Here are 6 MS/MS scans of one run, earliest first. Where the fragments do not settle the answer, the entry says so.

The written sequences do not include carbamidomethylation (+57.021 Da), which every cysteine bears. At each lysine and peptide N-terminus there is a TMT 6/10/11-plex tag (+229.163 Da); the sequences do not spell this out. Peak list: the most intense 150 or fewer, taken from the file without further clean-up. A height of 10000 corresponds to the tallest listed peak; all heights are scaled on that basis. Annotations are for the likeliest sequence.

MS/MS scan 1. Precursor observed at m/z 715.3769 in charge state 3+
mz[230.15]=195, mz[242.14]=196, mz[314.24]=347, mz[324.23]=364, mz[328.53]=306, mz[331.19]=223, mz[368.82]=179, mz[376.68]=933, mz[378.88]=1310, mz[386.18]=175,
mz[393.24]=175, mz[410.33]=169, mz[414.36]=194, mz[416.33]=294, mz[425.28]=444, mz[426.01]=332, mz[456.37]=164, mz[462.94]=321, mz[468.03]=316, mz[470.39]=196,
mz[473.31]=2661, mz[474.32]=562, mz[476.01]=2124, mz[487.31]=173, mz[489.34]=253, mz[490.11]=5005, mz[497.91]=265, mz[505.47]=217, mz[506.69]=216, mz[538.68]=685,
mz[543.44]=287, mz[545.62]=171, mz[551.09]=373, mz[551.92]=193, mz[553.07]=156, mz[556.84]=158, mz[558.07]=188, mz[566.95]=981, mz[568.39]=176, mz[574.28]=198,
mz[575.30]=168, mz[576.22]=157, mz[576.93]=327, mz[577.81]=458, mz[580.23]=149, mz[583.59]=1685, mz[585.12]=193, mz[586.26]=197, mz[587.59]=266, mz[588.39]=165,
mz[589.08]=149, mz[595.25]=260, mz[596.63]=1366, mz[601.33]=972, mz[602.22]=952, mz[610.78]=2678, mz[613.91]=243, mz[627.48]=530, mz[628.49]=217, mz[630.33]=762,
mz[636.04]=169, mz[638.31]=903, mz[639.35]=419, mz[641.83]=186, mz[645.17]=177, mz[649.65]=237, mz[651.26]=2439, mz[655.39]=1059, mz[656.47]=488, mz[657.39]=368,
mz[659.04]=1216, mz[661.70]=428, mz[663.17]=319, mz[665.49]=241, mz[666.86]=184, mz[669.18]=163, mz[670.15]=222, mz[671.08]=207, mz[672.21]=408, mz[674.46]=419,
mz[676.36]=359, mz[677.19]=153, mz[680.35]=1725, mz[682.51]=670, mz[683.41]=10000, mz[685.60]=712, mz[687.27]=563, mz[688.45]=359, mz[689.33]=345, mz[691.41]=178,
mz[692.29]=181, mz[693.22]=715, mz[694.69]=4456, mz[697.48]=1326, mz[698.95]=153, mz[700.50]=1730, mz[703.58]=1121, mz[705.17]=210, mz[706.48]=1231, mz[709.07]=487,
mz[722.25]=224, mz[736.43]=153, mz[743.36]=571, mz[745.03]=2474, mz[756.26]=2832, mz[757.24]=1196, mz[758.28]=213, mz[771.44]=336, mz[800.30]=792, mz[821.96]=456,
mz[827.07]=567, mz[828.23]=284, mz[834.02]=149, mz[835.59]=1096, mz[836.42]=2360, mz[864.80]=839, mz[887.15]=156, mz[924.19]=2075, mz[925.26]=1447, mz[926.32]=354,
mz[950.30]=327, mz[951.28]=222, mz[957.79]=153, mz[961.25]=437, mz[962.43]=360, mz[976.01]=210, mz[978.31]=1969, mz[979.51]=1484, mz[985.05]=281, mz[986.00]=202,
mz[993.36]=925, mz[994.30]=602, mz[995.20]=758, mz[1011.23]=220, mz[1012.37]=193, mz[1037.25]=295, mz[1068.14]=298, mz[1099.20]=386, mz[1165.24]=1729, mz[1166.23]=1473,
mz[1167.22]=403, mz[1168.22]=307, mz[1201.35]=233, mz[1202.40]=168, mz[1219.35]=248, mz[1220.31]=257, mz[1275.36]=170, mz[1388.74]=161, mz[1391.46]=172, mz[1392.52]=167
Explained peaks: 659.04 (y7) | 756.26 (y8) | 924.19 (y10) | 1011.23 (y11) | 1165.24 (y13) | 583.59 (y13²⁺) | 745.03 (y16²⁺) | 655.39 (b4) | 376.68 (b5²⁺) | 978.31 (b7) | 490.11 (b7²⁺) | 1219.35 (b10) | 610.78 (b10²⁺) | 694.69 (b12²⁺) | 835.59 (b15²⁺) | 864.80 (b16²⁺) | 601.33 (b10-H2O²⁺) | 566.95 (b9²⁺ or b3-NH3) | 656.47 (b4 iso1) | 757.24 (y8 iso1) | 925.26 (y10 iso1) | 979.51 (b7 iso1) | 1166.23 (y13 iso1)
Match: RTPAPPEPGSPAPGEGPSGR with an M+1 precursor
Est. probability: 99%
Molecular formula: C89[13C]4H148N27[15N]O30
Backbone bonds with an ion: 9 of 19

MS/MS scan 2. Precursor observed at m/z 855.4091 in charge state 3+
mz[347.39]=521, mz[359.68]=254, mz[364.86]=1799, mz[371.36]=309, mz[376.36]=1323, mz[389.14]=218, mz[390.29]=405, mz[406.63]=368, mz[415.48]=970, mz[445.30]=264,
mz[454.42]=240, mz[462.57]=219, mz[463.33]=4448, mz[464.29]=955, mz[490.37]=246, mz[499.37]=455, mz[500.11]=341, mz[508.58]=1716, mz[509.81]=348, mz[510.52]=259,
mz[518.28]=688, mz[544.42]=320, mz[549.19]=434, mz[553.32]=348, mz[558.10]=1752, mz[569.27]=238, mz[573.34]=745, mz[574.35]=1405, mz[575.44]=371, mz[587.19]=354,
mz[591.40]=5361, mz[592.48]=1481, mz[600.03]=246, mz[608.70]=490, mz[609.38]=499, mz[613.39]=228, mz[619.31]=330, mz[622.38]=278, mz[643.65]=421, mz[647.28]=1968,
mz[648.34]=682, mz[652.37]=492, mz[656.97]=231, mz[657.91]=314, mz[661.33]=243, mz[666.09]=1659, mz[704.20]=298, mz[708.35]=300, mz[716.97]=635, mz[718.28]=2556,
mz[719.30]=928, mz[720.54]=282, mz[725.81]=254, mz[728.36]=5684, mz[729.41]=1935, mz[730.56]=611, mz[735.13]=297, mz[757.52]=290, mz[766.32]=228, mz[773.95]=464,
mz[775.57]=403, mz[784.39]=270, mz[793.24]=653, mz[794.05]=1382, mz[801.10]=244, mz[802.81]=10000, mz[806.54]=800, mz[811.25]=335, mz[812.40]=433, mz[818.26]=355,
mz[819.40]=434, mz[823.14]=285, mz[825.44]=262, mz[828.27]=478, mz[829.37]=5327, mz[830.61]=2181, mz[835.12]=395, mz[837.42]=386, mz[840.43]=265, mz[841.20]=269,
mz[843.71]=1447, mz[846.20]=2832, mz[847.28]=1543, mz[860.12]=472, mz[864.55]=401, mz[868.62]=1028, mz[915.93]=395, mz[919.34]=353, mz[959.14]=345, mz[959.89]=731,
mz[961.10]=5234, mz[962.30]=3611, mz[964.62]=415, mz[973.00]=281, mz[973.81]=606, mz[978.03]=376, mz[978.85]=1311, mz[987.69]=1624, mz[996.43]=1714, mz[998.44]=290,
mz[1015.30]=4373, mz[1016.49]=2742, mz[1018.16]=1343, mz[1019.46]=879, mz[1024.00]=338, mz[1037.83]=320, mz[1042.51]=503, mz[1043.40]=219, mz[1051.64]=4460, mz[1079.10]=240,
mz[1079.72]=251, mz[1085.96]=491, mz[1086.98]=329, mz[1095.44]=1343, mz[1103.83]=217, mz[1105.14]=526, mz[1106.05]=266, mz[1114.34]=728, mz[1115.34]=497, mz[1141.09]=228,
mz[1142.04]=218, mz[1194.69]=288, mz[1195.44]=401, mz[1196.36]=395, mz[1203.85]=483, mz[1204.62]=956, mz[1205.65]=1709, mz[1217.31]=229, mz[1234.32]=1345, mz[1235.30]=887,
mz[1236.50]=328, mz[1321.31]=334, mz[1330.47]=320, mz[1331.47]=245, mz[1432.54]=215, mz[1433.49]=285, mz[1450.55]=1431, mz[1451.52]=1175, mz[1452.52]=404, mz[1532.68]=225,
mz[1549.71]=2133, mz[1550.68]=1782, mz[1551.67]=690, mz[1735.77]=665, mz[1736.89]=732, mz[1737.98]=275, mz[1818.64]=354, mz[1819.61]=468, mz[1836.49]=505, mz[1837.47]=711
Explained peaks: 376.36 (y1) | 463.33 (y2) | 591.40 (y3) | 728.36 (y4) | 364.86 (y4²⁺) | 829.37 (y5) | 415.48 (y5²⁺) | 1015.30 (y6) | 508.58 (y6²⁺) | 558.10 (y7²⁺) | 666.09 (y9²⁺) | 773.95 (y11²⁺) | 802.81 (y12²⁺) | 1024.00 (y16²⁺) | 390.29 (b1) | 518.28 (b2) | 647.28 (b3) | 718.28 (b4) | 846.20 (b5) | 961.10 (b6) | 1018.16 (b7) | 1234.32 (b9) | 1450.55 (b11) | 1549.71 (b12) | 1735.77 (b13) | 868.62 (b13²⁺) | 987.69 (b15²⁺) | 1051.64 (b16²⁺) | 1095.44 (b17²⁺) | 574.35 (y3-NH3) | 619.31 (a3) | 978.85 (b15-NH3²⁺ or b15-H2O²⁺) | 464.29 (y2 iso1) | 575.44 (y3-NH3 iso1) | 592.48 (y3 iso1) | 648.34 (b3 iso1) | 719.30 (b4 iso1) | 729.41 (y4 iso1) | 847.28 (b5 iso1) | 962.30 (b6 iso1) | 1016.49 (y6 iso1) | 1235.30 (b9 iso1) | 1451.52 (b11 iso1) | 1550.68 (b12 iso1) | 1736.89 (b13 iso1)
Match: CQEAQN(+0.98)GSESEVWTHQSK
Est. probability: 95%
Molecular formula: C101[13C]8H168N28[15N]2O39S
Backbone bonds with an ion: 15 of 17

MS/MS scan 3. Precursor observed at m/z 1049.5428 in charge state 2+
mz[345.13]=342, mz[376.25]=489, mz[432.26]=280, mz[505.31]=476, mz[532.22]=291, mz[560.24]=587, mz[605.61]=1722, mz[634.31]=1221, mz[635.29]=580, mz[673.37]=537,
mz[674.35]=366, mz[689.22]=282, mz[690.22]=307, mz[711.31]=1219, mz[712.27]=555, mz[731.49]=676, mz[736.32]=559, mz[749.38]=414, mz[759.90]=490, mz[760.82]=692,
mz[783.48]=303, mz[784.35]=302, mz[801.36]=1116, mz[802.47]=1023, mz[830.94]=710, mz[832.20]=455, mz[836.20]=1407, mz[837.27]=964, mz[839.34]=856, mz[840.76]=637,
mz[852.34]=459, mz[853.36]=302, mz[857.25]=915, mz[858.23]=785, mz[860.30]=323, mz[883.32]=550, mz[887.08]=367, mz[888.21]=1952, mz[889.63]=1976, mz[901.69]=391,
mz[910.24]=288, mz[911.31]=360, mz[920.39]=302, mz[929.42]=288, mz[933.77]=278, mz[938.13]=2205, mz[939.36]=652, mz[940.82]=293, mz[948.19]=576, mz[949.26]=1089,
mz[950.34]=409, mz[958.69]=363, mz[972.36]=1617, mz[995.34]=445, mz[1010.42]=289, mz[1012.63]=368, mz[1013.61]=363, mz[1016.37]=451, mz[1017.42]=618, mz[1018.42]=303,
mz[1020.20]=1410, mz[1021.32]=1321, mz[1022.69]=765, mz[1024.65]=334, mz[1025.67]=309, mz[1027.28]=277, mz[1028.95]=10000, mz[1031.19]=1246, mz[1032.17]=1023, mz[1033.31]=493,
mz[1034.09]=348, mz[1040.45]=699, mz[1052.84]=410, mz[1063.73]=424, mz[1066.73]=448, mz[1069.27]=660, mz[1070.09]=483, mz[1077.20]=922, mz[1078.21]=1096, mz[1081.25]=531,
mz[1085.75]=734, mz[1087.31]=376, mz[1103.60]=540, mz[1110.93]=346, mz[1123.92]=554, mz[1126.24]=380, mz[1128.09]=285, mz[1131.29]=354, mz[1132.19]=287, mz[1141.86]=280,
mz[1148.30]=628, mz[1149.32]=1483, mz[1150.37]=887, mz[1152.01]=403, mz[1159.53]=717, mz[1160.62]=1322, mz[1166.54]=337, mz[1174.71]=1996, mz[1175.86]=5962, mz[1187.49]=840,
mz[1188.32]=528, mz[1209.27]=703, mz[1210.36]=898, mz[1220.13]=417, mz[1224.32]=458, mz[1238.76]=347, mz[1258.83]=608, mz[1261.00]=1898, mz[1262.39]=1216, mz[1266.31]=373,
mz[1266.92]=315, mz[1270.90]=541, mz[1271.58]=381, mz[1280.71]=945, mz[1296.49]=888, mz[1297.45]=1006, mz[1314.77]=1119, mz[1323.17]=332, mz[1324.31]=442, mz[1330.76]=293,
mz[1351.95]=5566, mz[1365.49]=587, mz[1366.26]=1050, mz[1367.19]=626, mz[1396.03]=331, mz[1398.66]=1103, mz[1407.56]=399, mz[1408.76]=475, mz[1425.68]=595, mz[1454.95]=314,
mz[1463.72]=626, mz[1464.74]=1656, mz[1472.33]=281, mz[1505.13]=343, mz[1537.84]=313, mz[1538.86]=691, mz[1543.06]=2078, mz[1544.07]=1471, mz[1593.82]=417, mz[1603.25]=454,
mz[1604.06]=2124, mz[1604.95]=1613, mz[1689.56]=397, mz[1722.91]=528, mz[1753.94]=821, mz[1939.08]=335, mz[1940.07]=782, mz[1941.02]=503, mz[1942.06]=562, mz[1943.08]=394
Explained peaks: 376.25 (y1) | 505.31 (y2) | 634.31 (y3) | 749.38 (y4) | 836.20 (y5) | 949.26 (y6) | 1020.20 (y7) | 1149.32 (y8) | 1296.49 (y9) | 345.13 (b1) | 560.24 (b3) | 801.36 (b5) | 948.19 (b6) | 1077.20 (b7) | 1148.30 (b8) | 1407.56 (y10-NH3) | 532.22 (a3) | 920.39 (a6) | 635.29 (y3 iso1) | 837.27 (y5 iso1) | 950.34 (y6 iso1) | 1150.37 (y8 iso1)
Match: DSQLQFEAISDEEK with an M+1 precursor
Est. probability: 70%
Also possible: DSQLQ(+0.98)FEAISDEEK, probability 15%
The extra dalton could be deamidation or an isotope peak.

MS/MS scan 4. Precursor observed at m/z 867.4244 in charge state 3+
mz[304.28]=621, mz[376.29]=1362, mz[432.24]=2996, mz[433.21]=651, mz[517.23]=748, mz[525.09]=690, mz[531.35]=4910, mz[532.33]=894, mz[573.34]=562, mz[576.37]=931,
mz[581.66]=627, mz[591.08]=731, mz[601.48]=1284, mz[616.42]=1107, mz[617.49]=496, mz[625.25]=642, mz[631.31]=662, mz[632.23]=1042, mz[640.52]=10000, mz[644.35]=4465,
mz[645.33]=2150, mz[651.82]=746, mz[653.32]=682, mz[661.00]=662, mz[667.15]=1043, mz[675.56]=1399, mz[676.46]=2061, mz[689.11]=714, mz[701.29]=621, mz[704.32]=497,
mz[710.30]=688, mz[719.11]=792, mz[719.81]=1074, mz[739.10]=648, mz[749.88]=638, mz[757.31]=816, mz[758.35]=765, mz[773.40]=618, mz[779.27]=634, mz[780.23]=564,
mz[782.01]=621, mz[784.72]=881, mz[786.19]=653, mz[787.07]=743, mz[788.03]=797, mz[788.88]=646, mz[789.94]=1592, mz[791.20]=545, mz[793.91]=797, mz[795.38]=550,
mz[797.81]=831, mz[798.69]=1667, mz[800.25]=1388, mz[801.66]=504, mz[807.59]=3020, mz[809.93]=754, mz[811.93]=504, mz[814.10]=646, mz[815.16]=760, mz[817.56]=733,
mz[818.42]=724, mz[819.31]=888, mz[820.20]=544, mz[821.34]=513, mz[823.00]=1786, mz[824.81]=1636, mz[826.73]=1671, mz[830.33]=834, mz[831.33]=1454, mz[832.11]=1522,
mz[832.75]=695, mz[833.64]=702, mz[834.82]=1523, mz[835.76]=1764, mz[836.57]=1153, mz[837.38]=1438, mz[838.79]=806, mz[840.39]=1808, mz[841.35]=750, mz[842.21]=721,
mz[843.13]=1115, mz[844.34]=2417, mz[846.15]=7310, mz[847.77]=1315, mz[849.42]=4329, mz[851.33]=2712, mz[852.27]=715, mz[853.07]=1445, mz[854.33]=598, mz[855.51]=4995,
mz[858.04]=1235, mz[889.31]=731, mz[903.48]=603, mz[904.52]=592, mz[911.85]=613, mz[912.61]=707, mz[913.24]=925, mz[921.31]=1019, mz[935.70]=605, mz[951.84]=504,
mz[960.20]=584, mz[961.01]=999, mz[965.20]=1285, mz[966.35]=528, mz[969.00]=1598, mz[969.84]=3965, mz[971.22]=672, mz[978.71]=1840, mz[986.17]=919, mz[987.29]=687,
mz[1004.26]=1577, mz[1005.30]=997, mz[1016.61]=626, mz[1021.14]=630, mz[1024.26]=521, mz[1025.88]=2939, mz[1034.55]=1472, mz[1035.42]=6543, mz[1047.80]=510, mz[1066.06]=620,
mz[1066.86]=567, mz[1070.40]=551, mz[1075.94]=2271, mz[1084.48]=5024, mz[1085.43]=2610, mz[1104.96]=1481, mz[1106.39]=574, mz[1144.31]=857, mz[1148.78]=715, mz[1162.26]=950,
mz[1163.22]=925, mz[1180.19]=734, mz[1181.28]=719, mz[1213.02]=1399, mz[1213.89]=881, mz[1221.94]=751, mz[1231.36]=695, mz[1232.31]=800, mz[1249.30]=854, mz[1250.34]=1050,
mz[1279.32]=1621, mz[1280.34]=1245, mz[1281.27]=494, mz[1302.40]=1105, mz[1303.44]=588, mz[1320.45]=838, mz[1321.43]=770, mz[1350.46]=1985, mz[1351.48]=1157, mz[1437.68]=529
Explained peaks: 304.28 (y2) | 432.24 (y3) | 531.35 (y4) | 644.35 (y5) | 757.31 (y6) | 844.34 (y7) | 625.25 (y11²⁺) | 1320.45 (y12) | 661.00 (y12²⁺) | 517.23 (b3) | 632.23 (b4) | 640.52 (b10²⁺) | 1350.46 (b11) | 1437.68 (b12) | 798.69 (b14²⁺) | 978.71 (b17²⁺) | 1035.42 (b18²⁺) | 1084.48 (b19²⁺) | 1213.02 (b21²⁺) | 819.31 (b6-NH3) | 433.21 (y3 iso1) | 532.33 (y4 iso1) | 645.33 (y5 iso1) | 820.20 (b6-NH3 iso1) | 1321.43 (y12 iso1) | 1351.48 (b11 iso1)
Match: ESAN(+0.98)GFETNVASGTCSIIVQER with an M+1 precursor
Est. probability: 90%
Molecular formula: C105[13C]4H176N29[15N]O41S
Backbone bonds with an ion: 13 of 21

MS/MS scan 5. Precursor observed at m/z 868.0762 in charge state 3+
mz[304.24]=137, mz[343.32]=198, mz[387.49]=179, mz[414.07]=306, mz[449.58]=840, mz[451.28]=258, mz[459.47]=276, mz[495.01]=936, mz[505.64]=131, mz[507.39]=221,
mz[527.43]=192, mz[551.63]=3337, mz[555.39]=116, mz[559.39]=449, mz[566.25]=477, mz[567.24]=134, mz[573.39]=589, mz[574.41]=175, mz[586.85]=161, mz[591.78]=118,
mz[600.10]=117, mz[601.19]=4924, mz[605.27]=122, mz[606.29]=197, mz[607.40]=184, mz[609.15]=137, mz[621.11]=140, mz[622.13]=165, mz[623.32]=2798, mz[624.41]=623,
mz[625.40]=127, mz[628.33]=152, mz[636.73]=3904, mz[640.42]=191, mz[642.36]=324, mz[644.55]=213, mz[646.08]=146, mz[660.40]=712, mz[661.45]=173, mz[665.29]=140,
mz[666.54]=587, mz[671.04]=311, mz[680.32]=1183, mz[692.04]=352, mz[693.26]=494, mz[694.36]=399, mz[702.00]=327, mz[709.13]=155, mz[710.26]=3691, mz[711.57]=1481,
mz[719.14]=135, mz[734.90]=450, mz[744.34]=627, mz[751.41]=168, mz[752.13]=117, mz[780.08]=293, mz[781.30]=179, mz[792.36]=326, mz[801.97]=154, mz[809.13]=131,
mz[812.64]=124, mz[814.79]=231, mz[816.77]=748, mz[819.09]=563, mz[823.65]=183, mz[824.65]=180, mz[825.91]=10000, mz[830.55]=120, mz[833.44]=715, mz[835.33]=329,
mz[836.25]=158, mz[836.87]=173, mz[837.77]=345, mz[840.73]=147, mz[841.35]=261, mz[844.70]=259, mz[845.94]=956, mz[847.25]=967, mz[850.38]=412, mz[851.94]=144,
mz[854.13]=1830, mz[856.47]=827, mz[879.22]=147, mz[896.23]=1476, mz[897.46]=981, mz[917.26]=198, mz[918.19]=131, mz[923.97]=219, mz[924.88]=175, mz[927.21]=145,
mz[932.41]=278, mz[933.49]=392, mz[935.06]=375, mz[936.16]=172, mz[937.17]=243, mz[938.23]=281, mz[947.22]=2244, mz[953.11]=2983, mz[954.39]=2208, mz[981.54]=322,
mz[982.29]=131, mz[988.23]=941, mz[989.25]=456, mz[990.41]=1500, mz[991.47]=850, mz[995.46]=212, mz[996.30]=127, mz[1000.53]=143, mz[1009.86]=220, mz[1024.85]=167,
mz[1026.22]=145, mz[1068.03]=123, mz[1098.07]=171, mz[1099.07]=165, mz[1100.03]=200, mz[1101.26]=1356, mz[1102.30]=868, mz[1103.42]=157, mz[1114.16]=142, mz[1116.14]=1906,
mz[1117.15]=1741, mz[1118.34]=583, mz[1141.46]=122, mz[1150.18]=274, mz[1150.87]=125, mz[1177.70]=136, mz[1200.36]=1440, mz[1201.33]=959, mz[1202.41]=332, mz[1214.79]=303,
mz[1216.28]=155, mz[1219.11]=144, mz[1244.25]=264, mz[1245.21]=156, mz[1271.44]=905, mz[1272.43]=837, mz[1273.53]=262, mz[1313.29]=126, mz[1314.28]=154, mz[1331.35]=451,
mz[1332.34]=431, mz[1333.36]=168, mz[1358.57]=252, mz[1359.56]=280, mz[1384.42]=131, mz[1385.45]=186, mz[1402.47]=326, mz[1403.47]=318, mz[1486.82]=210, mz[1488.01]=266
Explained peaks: 710.26 (y6) | 896.23 (y7) | 953.11 (y8) | 1116.14 (y9) | 1244.25 (y10) | 1331.35 (y11) | 1402.47 (y12) | 988.23 (b7) | 1101.26 (b8) | 1200.36 (b9) | 1271.44 (b10) | 636.73 (b10²⁺) | 1358.57 (b11) | 825.91 (b13²⁺) | 854.13 (b14²⁺) | 947.22 (b15²⁺) | 990.41 (b16²⁺) | 692.04 (y6-H2O) | 935.06 (y8-H2O) | 936.16 (y8-H2O iso1) | 989.25 (b7 iso1) | 1102.30 (b8 iso1) | 1201.33 (b9 iso1) | 1245.21 (y10 iso1) | 1272.43 (b10 iso1) | 1332.34 (y11 iso1) | 1403.47 (y12 iso1)
Match: LTESPCALVASQYGWSGN(+0.98)M(+15.99)ER
Est. probability: 98%
Molecular formula: C108[13C]4H173N28[15N]O38S2
Backbone bonds with an ion: 10 of 20

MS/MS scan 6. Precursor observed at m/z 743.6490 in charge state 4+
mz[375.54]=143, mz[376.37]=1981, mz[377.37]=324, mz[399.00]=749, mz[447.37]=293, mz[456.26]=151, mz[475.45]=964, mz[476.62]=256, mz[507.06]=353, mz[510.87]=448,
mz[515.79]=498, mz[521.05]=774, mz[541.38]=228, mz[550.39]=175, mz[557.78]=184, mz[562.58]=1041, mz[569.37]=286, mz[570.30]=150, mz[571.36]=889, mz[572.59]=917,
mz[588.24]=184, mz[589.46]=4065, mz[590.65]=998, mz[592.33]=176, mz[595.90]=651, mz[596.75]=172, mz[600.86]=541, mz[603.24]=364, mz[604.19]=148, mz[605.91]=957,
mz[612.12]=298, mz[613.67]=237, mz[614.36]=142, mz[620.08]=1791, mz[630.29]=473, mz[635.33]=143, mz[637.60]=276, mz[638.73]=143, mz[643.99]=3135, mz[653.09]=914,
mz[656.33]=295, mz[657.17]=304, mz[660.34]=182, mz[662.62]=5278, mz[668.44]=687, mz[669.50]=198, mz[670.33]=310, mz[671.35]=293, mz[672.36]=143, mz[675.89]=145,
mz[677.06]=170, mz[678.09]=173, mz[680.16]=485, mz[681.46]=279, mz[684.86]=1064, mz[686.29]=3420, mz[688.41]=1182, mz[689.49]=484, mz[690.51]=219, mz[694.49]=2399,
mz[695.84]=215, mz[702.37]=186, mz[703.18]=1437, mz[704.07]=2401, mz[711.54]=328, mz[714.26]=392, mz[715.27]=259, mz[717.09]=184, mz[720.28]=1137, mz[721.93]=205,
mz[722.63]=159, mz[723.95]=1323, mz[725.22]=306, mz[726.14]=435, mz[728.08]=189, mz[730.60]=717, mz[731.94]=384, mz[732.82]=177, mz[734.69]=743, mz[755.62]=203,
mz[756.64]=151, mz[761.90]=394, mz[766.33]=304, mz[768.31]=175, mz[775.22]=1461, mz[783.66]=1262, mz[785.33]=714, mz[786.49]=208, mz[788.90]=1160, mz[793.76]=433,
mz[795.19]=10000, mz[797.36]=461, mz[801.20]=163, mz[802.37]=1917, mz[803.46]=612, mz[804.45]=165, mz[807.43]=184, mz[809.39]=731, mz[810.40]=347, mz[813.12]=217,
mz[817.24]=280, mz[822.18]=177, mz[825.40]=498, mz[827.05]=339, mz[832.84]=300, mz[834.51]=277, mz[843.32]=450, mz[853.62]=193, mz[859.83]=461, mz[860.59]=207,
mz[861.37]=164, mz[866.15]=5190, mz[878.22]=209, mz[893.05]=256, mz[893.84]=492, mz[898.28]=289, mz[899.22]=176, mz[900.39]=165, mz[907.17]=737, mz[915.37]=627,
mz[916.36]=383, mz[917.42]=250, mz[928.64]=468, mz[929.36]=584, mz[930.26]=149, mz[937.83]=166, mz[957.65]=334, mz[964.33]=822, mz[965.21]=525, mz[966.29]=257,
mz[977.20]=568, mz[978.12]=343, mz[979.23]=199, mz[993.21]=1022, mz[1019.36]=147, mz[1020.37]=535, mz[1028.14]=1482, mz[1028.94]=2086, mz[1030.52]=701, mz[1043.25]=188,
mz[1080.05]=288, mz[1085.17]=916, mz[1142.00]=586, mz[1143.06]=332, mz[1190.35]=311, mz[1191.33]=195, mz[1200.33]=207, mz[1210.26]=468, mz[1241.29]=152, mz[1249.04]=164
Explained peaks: 376.37 (y1) | 475.45 (y2) | 589.46 (y3) | 688.41 (y4) | 783.66 (y14²⁺) | 569.37 (b3) | 668.44 (b4) | 653.09 (b9²⁺) | 993.21 (b17²⁺) | 1028.94 (b18²⁺) | 1085.17 (b19²⁺) | 541.38 (a3) | 571.36 (b8²⁺ or y3-H2O) | 377.37 (y1 iso1) | 476.62 (y2 iso1) | 590.65 (y3 iso1) | 669.50 (b4 iso1) | 689.49 (y4 iso1)
Match: SHDVQPFTYTPDPAAAGALNVNVK with an M+1 precursor
Est. probability: 98%
Molecular formula: C128[13C]8H210N32[15N]2O40
Backbone bonds with an ion: 11 of 23

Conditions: The sample originates from Homo sapiens. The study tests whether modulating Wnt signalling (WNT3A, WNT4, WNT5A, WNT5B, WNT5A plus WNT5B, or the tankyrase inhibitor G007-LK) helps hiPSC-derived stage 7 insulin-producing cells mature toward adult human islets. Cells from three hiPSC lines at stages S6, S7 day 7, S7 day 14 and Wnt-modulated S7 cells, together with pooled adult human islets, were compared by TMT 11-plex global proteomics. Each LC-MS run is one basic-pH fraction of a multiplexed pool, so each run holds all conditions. Recorded for this sample: run type: fraction series; material: hiPSC-derived pancreatic endocrine cells and adult pancreatic islets (mixed in TMT pool); extract: basic pH reversed-phase peptide fraction. The peptides come from proteins digested with trypsin. MS2 spectra: CID, acquired on Orbitrap Fusion. Fragment m/z values are accurate only to about 0.5.